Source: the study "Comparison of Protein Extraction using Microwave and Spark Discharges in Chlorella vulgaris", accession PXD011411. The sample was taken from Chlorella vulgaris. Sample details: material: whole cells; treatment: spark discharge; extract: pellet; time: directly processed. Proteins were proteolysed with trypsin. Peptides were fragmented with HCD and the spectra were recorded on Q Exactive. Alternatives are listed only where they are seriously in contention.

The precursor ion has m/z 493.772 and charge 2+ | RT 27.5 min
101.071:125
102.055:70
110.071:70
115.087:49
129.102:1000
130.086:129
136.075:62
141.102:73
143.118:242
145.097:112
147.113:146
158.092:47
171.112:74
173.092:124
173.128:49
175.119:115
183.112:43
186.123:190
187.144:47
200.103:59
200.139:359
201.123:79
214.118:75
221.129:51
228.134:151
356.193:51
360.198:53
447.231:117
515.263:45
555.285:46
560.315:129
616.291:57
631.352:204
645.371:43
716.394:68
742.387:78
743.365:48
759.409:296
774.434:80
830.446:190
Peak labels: y(1) at 175.119, y(4) at 360.198, y(5) at 447.231, y(6) at 560.315, y(7) at 631.352, y(8) at 759.409, y(9) at 830.446, b(2) at 228.134, b(3) at 356.193, y(1)-NH3 at 158.092, y(8)-NH3 at 742.387, a(1) at 129.102, a(2) at 200.139, internal LS-CO at 173.128, internal LS-H2O at 183.112, internal AQ at 200.103, internal LS at 201.123, immonium Q at 101.071
Likeliest peptide: (+57.02)-VAQALSGAGR, 85%
Formula: C40H71N15O14
Monoisotopic mass: 985.5305 Da
Intensity explained: 62%
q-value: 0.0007
From protein: NAD(P)-binding domain-containing protein (D9Q98_000565, A0A9D4TYC5)
Location: 302-311
Taxon: Chlorella vulgaris
Precursor neutral mass: 985.529 Da
Residues whose order the peaks leave open: G7-G9